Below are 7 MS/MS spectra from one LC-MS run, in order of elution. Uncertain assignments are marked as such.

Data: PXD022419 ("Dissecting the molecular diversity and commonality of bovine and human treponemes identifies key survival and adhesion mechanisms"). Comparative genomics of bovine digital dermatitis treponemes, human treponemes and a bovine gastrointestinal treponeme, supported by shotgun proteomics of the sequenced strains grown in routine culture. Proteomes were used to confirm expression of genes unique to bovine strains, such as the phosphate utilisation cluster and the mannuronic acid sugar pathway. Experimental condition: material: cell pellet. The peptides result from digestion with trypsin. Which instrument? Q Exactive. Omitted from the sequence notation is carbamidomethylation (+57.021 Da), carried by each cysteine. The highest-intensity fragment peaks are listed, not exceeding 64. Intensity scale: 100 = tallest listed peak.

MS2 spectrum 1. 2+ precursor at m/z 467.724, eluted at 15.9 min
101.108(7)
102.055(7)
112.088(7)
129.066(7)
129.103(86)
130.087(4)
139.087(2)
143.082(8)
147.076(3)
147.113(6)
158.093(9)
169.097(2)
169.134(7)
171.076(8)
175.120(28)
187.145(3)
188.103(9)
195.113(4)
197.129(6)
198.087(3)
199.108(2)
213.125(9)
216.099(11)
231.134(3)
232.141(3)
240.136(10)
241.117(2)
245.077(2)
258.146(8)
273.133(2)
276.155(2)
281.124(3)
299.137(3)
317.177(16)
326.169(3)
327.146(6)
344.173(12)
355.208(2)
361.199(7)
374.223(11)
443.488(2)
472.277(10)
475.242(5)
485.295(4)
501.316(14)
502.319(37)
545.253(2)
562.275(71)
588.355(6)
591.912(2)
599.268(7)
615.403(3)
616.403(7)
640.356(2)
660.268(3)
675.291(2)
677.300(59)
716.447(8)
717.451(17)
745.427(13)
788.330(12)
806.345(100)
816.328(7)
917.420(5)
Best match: KEDSNWR, probability 99%
Formula: C39H59N13O14
Fragment assignments: 101.108 = a1, 102.055 = immonium E, 112.088 = immonium R-NH3, 158.093 = y1-NH3, 175.120 = y1, 240.136 = b2-H2O, 241.117 = b2-NH3, 245.077 = int(ED), 258.146 = b2, 344.173 = y2-NH3, 361.199 = y2, 475.242 = y3, 545.253 = y4-NH3, 562.275 = y4, 677.300 = y5, 788.330 = y6-H2O, 806.345 = y6

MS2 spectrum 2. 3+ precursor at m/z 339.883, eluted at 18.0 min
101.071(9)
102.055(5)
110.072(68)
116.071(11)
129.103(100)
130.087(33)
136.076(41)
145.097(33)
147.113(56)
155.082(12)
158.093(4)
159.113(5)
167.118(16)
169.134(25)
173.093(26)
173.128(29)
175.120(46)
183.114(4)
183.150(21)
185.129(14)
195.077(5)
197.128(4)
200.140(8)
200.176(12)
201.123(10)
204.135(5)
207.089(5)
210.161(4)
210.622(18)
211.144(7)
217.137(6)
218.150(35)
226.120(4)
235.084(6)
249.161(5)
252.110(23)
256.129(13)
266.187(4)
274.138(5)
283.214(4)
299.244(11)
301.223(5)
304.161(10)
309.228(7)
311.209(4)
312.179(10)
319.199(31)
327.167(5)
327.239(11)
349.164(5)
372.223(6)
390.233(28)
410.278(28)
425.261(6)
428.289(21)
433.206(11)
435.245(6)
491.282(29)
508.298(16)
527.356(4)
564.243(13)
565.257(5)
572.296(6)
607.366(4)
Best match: KVVTVTATAK, probability 99%
Formula: C45H84N12O14
Fragment assignments: 129.103 = y1-H2O, 130.087 = y1-NH3, 147.113 = y1, 200.140 = y2-H2O, 200.176 = a2, 201.123 = y2-NH3, 210.161 = b2-H2O, 211.144 = b2-NH3, 218.150 = y2, 256.129 = int(TAT-H2O), 274.138 = int(TAT), 299.244 = a3, 309.228 = b3-H2O, 319.199 = y3, 327.239 = b3, 372.223 = y4-H2O, 390.233 = y4, 410.278 = b4-H2O, 428.289 = b4, 491.282 = y5, 527.356 = b5

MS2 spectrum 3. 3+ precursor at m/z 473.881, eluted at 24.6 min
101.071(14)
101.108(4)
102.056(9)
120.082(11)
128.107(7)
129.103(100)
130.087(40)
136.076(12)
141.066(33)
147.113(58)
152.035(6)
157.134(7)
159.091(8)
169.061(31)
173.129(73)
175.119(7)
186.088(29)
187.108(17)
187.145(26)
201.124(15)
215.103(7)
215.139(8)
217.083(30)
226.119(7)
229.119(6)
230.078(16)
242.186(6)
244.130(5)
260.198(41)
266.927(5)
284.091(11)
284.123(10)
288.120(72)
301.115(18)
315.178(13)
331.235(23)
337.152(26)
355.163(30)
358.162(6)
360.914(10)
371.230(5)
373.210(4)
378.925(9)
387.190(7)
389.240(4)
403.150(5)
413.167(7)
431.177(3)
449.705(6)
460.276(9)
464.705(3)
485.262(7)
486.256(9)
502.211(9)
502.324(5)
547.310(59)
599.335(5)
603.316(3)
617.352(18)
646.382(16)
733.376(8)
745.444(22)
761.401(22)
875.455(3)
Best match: M[Oxidation]TYEFEGKNER, probability 60%
Fragment assignments: 101.108 = immonium K, 102.056 = immonium E, 120.082 = immonium F, 136.076 = immonium Y, 175.119 = y1, 603.316 = y5
Apparently also in the isolation window: ANDVSEAIK, charge 2, m/z 473.75; its peaks: 147.113 = y1, 186.088 = b2, 260.198 = y2, 301.115 = b3, 331.235 = y3, 460.276 = y4, 547.310 = y5, 646.382 = y6, 761.401 = y7

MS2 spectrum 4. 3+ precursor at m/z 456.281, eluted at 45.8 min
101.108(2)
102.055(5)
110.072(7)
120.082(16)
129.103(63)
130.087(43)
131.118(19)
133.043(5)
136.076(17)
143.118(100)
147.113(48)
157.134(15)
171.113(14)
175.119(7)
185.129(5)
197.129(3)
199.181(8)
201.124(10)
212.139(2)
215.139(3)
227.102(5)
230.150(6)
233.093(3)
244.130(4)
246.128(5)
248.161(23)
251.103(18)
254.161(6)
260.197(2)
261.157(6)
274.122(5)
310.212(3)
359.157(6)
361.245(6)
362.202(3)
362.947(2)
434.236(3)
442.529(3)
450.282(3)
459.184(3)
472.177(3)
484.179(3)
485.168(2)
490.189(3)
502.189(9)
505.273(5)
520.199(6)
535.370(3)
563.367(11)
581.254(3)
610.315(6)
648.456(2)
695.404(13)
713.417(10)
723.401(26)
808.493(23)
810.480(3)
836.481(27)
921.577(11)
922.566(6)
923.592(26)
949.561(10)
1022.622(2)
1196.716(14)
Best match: GLLCPRPVILTK, probability 90%
Formula: C62H111N17O15S
Fragment assignments: 101.108 = immonium K, 129.103 = y1-H2O, 130.087 = y1-NH3, 133.043 = immonium C(cam), 143.118 = a2, 147.113 = y1, 171.113 = b2, 230.150 = y2-H2O, 248.161 = y2, 310.212 = int(PVI), 361.245 = y3, 450.282 = int(PRPV), 563.367 = int(PRPVI), 1196.716 = y10

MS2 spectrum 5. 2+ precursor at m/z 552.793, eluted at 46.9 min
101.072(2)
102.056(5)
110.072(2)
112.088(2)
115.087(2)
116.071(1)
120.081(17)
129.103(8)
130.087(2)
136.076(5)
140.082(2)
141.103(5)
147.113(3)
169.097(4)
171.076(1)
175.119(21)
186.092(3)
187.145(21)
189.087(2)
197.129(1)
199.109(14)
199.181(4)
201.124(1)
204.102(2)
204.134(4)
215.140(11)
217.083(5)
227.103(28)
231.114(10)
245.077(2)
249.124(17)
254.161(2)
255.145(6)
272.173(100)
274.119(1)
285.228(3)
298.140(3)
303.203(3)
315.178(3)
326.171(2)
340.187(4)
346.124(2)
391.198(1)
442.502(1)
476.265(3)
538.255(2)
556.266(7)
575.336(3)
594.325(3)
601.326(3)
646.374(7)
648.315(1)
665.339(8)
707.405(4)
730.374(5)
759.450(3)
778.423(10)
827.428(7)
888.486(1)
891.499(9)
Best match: TDELAVMVAR, probability 90%
Formula: C46H81N13O16S
Fragment assignments: 102.056 = immonium E, 112.088 = immonium R-NH3, 175.119 = y1, 189.087 = a2, 217.083 = b2, 315.178 = y6-NH3^2, 346.124 = b3, 476.265 = y4, 575.336 = y5, 646.374 = y6, 759.450 = y7, 888.486 = y8
Apparently also in the isolation window: APEVIGSFVGK, charge 2, m/z 552.31; its peaks: 147.113 = y1, 169.097 = b2, 204.134 = y2, 298.140 = b3, 303.203 = y3, 594.325 = y6, 707.405 = y7

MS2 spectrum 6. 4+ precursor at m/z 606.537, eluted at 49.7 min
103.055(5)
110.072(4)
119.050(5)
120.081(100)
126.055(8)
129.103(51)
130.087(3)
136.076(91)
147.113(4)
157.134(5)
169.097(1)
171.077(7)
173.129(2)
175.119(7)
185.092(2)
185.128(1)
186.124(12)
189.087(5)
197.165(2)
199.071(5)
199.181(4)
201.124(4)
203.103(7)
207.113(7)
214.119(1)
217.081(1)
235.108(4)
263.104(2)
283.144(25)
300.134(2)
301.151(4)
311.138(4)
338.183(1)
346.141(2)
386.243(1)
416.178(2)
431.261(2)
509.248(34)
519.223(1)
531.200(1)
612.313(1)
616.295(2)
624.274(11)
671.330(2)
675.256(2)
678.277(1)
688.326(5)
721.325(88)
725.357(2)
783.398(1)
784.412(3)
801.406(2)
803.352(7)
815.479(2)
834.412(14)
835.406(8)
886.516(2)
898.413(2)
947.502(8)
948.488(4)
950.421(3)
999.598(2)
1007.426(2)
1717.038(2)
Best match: ESFYFDGKDDSGKILPDGNYR, probability 90%
Formula: C108H155N27O37
Fragment assignments: 120.081 = immonium F, 136.076 = immonium Y, 175.119 = y1, 186.124 = int(GK), 189.087 = a2, 199.071 = b2-H2O, 207.113 = int(SF-CO), 217.081 = b2, 235.108 = int(SF), 263.104 = int(FD), 283.144 = int(FY-CO), 301.151 = int(DGK), 311.138 = int(FY), 338.183 = y2, 346.141 = b3-H2O, 386.243 = int(SGKI), 416.178 = int(DGKD), 509.248 = y4, 624.274 = y5, 721.325 = y6, 725.357 = y13^2, 834.412 = y7, 947.502 = y8

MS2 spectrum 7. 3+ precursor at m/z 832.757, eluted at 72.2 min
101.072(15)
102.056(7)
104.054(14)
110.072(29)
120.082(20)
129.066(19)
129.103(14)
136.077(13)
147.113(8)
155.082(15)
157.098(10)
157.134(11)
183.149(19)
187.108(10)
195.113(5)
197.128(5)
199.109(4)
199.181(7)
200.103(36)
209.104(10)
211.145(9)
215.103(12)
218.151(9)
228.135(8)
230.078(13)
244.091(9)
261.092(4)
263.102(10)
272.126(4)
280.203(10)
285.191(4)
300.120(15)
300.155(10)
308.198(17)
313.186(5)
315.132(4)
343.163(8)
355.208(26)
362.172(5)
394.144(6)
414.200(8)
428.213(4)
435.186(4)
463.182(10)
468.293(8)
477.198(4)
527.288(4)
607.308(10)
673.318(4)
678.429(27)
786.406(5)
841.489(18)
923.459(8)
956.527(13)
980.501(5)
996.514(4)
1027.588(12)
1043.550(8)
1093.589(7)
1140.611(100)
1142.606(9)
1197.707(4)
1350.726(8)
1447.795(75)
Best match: GAAIDVFDMEPPIPSDYPLLHAK, probability 99%
Formula: C115H174N26O34S
Fragment assignments: 101.072 = a2, 102.056 = immonium E, 104.054 = immonium M, 110.072 = immonium H, 120.082 = immonium F, 129.066 = b2, 129.103 = y1-H2O, 136.077 = immonium Y, 147.113 = y1, 183.149 = int(PI-CO), 187.108 = int(DV-CO), 195.113 = int(PP), 200.103 = b3, 209.104 = int(HA), 211.145 = int(PI), 215.103 = int(DV), 218.151 = y2, 261.092 = int(ME), 263.102 = int(FD), 285.191 = a4, 300.120 = int(PSD), 300.155 = int(AID), 308.198 = int(PPI), 313.186 = b4, 355.208 = y3, 362.172 = int(DVF), 394.144 = int(FDM), 428.213 = b5, 463.182 = int(PSDY), 468.293 = y4, 477.198 = int(DVFD), 527.288 = b6, 607.308 = int(PPIPSD), 673.318 = int(PIPSDY), 678.429 = y6, 841.489 = y7, 956.527 = y8, 1043.550 = y9, 1140.611 = y10, 1350.726 = y12, 1447.795 = y13